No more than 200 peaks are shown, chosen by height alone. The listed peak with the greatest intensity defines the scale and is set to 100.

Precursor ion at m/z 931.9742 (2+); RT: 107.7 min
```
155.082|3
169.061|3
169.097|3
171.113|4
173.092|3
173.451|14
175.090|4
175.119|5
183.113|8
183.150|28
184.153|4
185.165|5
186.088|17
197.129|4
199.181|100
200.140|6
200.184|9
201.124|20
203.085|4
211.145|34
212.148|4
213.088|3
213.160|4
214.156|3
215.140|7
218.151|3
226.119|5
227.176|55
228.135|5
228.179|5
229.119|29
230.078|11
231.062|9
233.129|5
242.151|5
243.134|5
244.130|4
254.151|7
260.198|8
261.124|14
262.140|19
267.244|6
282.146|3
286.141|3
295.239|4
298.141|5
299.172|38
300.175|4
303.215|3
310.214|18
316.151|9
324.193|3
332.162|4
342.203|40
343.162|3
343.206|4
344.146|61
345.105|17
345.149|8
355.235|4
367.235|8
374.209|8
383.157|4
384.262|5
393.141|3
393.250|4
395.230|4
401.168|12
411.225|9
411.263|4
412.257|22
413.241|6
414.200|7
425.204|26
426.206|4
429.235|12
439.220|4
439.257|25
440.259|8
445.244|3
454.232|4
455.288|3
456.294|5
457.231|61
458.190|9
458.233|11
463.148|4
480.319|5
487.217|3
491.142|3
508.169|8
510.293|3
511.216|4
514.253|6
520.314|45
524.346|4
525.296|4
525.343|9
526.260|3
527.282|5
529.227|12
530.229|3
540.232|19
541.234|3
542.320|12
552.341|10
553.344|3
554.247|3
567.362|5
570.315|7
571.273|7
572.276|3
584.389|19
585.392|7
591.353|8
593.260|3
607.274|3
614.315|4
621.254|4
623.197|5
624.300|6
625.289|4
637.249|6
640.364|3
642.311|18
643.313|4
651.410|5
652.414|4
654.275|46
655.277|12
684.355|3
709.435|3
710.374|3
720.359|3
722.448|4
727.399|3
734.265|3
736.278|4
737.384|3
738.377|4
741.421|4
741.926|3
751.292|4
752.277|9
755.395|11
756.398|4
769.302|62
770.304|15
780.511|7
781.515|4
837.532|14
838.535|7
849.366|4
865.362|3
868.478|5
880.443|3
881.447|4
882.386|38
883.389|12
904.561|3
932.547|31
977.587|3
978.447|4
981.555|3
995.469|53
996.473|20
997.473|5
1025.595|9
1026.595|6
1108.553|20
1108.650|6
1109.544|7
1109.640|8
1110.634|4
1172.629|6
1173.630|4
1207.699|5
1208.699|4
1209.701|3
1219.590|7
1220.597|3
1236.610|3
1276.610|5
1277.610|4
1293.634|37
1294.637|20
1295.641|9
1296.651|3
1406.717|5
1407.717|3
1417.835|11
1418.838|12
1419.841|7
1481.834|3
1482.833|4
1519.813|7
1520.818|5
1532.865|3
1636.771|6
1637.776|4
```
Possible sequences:
- IIDDIGQILIDNDYDK: firm, 99%
Chemical formula: C82H131N19O30
Calculated monoisotopic mass: 1861.9309 Da
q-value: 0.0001
Protein's organism: Fusobacterium nucleatum
Measured neutral mass: 1861.934 Da
Ion assignments: 171.113 int IG, 186.088 int GQ, 199.181 a2, 200.184 a2 M+1, 201.124 int ID-CO, 214.156 int QI-CO, 227.176 b2, 228.179 b2 M+1, 229.119 int ID, 230.078 int DN, 231.062 int DD, 242.151 int QI, 244.130 y2-H2O, 262.140 y2, 286.141 int DIG, 299.172 int IGQ, 300.175 int IGQ M+1, 324.193 b3-H2O, 342.203 b3, 343.162 int IDN, 343.206 b3 M+1, 344.146 int IDD, 345.105 int DND, 345.149 int IDD M+1, 355.235 int QIL, 393.141 int NDY, 401.168 int DDIG, 412.257 int IGQI, 414.200 int DIGQ, 425.204 y3, 426.206 y3 M+1, 429.235 a4, 439.220 b4-H2O, 455.288 int ILID, 457.231 b4, 458.190 int IDND, 458.233 b4 M+1, 508.169 int DNDY, 540.232 y4, 541.234 y4 M+1, 542.320 a5, 570.315 b5, 637.249 y5-NH3, 654.275 y5, 655.277 y5 M+1, 727.399 a7, 737.384 b7-H2O, 751.292 y6-H2O, 752.277 y6-NH3, 755.395 b7, 756.398 b7 M+1, 769.302 y6, 770.304 y6 M+1, 865.362 y7-NH3, 868.478 b8, 882.386 y7, 883.389 y7 M+1, 978.447 y8-NH3, 981.555 b9, 995.469 y8, 996.473 y8 M+1, 997.473 y8 M+2, 1108.553 y9, 1219.590 y10-NH3, 1220.597 y10-NH3 M+1, 1236.610 y10, 1276.610 y11-NH3, 1277.610 y11-NH3 M+1, 1293.634 y11, 1294.637 y11 M+1, 1295.641 y11 M+2, 1296.651 y11 M+3, 1406.717 y12, 1407.717 y12 M+1, 1636.771 y14, 1637.776 y14 M+1

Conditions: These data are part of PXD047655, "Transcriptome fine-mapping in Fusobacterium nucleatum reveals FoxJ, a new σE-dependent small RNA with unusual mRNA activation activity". Derived from Fusobacterium nucleatum subsp. nucleatum ATCC 23726. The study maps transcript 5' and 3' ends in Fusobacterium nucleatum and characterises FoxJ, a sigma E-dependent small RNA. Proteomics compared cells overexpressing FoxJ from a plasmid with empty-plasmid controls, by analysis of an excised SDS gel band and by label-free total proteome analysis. Recorded for this sample: strain: ATCC 23726; material: cells; genome: NZ_CP028109.1. Protease: trypsin. Mass spectrometer: Orbitrap Fusion. Fragmentation method: HCD.